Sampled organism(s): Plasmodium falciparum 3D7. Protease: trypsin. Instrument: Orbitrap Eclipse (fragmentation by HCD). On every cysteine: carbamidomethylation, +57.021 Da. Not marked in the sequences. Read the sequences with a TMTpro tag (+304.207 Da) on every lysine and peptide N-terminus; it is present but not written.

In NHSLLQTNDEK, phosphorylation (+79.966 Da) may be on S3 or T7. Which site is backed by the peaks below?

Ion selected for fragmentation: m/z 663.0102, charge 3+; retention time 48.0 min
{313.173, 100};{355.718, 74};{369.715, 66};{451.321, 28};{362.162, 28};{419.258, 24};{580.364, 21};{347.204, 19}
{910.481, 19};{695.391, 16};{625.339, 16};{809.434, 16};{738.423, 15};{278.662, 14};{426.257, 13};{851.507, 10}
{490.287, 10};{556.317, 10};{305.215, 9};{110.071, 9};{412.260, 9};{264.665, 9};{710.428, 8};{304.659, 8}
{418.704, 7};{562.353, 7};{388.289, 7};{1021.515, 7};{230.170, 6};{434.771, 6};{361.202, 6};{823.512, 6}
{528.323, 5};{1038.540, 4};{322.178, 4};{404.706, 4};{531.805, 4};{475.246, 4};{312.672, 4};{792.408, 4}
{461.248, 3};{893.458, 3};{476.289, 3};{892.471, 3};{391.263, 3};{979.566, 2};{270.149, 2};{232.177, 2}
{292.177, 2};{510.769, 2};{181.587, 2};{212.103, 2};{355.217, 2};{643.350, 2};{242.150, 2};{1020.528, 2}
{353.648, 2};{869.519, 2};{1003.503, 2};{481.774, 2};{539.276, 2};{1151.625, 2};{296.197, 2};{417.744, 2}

ion(s): b3(2+) at 362.162, b4(2+) at 418.704 and y5 at 910.481 | fits: S3 | does not fit: T7. The location is S3: NHS[Phospho]LLQTNDEK.

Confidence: 99%
Ions assigned: 451.32: y1, 580.36: y2, 695.39: y3, 809.43: y4, 910.48: y5, 1038.54: y6, 1151.63: y7, 419.26: b1, 556.32: b2, 278.66: b2(2+), 362.16: b3(2+), 418.70: b4(2+), 475.25: b5(2+), 539.28: b6(2+), 562.35: y2-18, 792.41: y4-17, 892.47: y5-18, 893.46: y5-17, 1020.53: y6-18, 1021.52: y6-17, 510.77: y6-18(2+), 270.15: b2-17(2+), 625.34: b3-98, 313.17: b3-98(2+), 353.65: b3-17(2+), 738.42: b4-98, 369.72: b4-98(2+), 851.51: b5-98, 426.26: b5-98(2+), 979.57: b6-98, 490.29: b6-98(2+), 391.26: a1, 528.32: a2, 242.15: LQ internal, 110.07: Imm-H, 305.22: cleaved tag